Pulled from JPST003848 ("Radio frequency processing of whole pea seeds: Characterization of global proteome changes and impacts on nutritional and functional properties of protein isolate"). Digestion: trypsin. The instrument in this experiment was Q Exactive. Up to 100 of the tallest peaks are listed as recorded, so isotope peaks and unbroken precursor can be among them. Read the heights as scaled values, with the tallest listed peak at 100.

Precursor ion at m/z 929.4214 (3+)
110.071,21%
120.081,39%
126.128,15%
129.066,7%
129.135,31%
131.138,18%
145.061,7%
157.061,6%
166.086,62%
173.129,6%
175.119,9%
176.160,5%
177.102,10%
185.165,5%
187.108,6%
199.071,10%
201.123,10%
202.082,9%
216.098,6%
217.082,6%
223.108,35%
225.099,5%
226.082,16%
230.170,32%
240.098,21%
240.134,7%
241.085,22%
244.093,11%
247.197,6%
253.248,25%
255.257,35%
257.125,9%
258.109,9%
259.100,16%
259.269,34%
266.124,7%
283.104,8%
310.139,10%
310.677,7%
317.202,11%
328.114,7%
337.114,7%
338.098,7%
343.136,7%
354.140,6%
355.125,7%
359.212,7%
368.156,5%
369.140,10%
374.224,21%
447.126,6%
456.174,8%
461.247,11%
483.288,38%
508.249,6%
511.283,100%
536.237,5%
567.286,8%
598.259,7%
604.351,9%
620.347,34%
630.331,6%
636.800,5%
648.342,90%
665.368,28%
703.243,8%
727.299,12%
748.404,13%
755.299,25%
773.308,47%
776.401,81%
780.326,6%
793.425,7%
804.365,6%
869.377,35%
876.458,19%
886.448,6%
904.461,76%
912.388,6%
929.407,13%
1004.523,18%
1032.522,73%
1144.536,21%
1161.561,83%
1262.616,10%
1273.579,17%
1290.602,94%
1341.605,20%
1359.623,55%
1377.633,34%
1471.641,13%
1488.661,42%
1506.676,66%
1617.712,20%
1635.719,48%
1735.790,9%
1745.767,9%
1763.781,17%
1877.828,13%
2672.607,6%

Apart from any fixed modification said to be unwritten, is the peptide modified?
Yes, record a TMT 6/10/11-plex tag on the N-terminus.

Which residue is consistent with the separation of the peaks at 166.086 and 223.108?
The gap equals 57.022 and corresponds to glycine (G), which has a residue mass of 57.021.

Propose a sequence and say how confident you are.
#1 [TMT6plex]-SGHHQQQEESEEQNEGNSVLSGF (99%)

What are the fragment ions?
imm H = 110.071, imm F = 120.081, reporter = 126.128, reporter = 129.135, reporter = 131.138, SG internal = 145.061, y1 = 166.086, LS-CO internal = 173.129, SV internal = 187.108, ES-H2O internal = 199.071, LS internal = 201.123, NS internal = 202.082, NE-CO internal = 216.098, ES internal = 217.082, y2 = 223.108, NE-H2O internal = 226.082, tag ion = 230.170, QE-H2O internal = 240.098, NE internal = 244.093, QQ internal = 257.125, QE internal = 258.109, HQ internal = 266.124, y3 = 310.139, b1 = 317.202, b2 = 374.224, a3 = 483.288, b7-NH3++ = 508.249, b3 = 511.283, a4 = 620.347, b4-H2O = 630.331, b9-H2O++ = 636.800, b4 = 648.342, a5 = 748.404, b5 = 776.401, a6 = 876.458, b6-H2O = 886.448, b6 = 904.461, a7 = 1004.523, b7 = 1032.522, b8-NH3 = 1144.536, b8 = 1161.561, a9 = 1262.616, b9-NH3 = 1273.579, b9 = 1290.602, b10-H2O = 1359.623, b10 = 1377.633, b11-H2O = 1488.661, b11 = 1506.676, b12-H2O = 1617.712, b12 = 1635.719, a13 = 1735.790, b13-H2O = 1745.767, b13 = 1763.781, b14 = 1877.828